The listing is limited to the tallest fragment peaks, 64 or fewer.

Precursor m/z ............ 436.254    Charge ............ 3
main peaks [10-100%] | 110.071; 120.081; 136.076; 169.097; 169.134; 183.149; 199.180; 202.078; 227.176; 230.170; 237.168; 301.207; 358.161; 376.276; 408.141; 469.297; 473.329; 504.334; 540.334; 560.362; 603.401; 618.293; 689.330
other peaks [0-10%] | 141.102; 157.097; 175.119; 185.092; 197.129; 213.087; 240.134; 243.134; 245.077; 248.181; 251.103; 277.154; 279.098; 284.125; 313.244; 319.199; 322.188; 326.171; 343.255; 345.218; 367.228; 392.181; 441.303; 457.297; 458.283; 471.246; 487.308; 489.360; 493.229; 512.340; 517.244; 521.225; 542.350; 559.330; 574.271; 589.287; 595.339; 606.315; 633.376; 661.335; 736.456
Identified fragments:
| m/z | ion |
|---|---|
| 376.28 | y1+ +K[+229.1629] |
| 473.33 | y2+ +P |
| 237.17 | y2++ |
| 560.36 | y3+ +S |
| 227.18 | b2+ +LL |
| 471.25 | b4+ +ED |
| 542.35 | y3-H2O+ |
| 199.18 | a2+ |
| 358.16 | int LED |
| 392.18 | int DYI |
| 408.14 | int EDY |
| 521.23 | int LEDY |
| 136.08 | imm. Y |
| 230.17 | cleaved tag |
Call: LLEDYISPK[+229.1629]
Est. probability: 98%
Mods: a TMT 6/10/11-plex tag on K9; Theoretical neutral mass: 1305.7383 Da; Share of listed intensity explained: 47%; Backbone bonds with an ion: 5 of 8; Measured neutral mass: 1305.740 Da

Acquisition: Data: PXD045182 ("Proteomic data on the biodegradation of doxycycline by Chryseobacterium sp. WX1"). Origin (species): Chryseobacterium sp. P567. The sample: strain: WX1; material: cells; time: 24 h; medium: doxycycline degradation medium. The proteins were cleaved with trypsin. Instrument and fragmentation method: Orbitrap Exploris 480, HCD.